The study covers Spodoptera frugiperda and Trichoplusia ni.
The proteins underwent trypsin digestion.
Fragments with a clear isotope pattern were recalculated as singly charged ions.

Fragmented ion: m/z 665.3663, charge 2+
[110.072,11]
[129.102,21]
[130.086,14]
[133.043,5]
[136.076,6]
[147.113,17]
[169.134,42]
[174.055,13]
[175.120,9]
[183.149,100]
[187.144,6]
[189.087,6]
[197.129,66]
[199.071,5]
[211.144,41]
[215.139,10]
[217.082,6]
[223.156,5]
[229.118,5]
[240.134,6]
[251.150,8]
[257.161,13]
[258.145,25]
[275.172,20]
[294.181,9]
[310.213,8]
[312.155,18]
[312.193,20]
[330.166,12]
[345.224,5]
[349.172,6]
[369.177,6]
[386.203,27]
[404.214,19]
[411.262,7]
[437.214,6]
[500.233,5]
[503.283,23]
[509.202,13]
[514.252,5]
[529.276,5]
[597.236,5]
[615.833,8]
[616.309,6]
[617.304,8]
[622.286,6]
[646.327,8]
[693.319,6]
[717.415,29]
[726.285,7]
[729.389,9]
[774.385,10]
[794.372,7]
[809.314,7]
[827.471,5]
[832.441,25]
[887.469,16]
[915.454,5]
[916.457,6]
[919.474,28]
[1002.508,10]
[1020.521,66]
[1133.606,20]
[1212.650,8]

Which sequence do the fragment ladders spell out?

Precursor: m/z 665.3663; charge: 2+; neutral mass: 1328.718 Da.

y series | from C-terminus | start H2O + H+ (19.018):
y1 147.113: +128.095 = K
y2 275.172: +128.059 = Q
y3 404.214: +129.042 = E
y4 503.283: +99.069 = V
y6 717.415: +214.132 = possibly L/I + T
y7 832.441: +115.026 = perhaps D
y8 919.474: +87.033 = S
y9 1020.521: +101.047 = T
y10 1133.606: +113.085 = L/I
Taking the last y ion from MH+ leaves 196.12 = possibly P + V

The b ions, taken from the N-terminus, build up from a proton (1.007):
b2 197.129: +196.122 = possibly P + V
b3 310.213: +113.084 = L/I
b4 411.262: +101.049 = T

These steps get as far as <196.122>LTS<115.026><214.132>VEQK, leaving the gaps open. I and L are not distinguished.

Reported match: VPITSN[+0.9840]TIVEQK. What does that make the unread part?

- VP: calculated 196.121, observed 196.122
- N[+0.9840]: calculated 115.027, observed 115.026
- TI: calculated 214.132, observed 214.132
The whole peptide comes to 1328.719 Da, against 1328.718 measured.

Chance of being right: 0.99
Marked peaks: {"147.113": "y1", "275.172": "y2", "404.214": "y3", "503.283": "y4", "717.415": "y6", "832.441": "y7", "919.474": "y8", "1020.521": "y9", "1133.606": "y10", "615.833": "y11(2+)", "197.129": "b2", "310.213": "b3", "411.262": "b4", "129.102": "y1-18", "130.086": "y1-17", "257.161": "y2-18", "258.145": "y2-17", "386.203": "y3-18", "1002.508": "y9-18", "1212.650": "y11-18", "169.134": "a2", "183.149": "int PI-28", "187.144": "int IT-28", "189.087": "int TS", "199.071": "int N[+0.9840]T-18", "211.144": "int PI", "215.139": "int IT", "217.082": "int N[+0.9840]T", "229.118": "int VE", "294.181": "int PIT-18", "312.155": "int N[+0.9840]TI-18", "312.193": "int PIT", "330.166": "int N[+0.9840]TI", "514.252": "int PITSN[+0.9840]"}